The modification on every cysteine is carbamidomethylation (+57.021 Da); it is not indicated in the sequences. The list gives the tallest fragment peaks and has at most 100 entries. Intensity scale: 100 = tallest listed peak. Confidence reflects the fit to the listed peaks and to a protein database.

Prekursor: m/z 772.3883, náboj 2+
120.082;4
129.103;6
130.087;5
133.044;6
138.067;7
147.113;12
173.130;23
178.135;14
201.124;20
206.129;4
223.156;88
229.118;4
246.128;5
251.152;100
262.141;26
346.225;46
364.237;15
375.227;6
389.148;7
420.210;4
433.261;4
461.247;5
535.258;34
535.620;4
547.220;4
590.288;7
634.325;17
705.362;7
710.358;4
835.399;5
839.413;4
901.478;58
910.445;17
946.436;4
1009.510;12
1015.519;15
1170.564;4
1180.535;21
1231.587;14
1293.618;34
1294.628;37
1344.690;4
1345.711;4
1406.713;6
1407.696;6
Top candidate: HLLSMQEAVCIDK [99%]
Mods: only the fixed ones | Calculated monoisotopic mass: 1542.7534 Da | Precursor mass error: +5.6 ppm | Cleavages seen: 10 of 12 | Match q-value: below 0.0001 | Residues whose order the peaks leave open: S4-Q6
Identified fragments: y1 (147.113), y2 (262.141), y3 (375.227), y4 (535.258), y5 (634.325), y6 (705.362), y10 (1180.535), y11 (1293.618), y12 (1406.713), b2 (251.152), b3 (364.237), b6 (710.358), b7 (839.413), b7++ (420.210), b8 (910.445), b9 (1009.510), y1-H2O (129.103), y1-NH3 (130.087), b3-H2O (346.225), b4-H2O (433.261), a2 (223.156), internal LS-CO (173.130), internal LS (201.124), internal ID (229.118), internal MQE (389.148), immonium C(cam) (133.044), y11 M+1 (1294.628)

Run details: Derived from Arabidopsis thaliana. The sample: strain: Col-0; genotype: wild type; material: seedlings (cotyledons); treatment: lincomycin; time: 6 days after sowing; extract: soluble protein fraction. enzyme=trypsin. Which instrument? Q Exactive.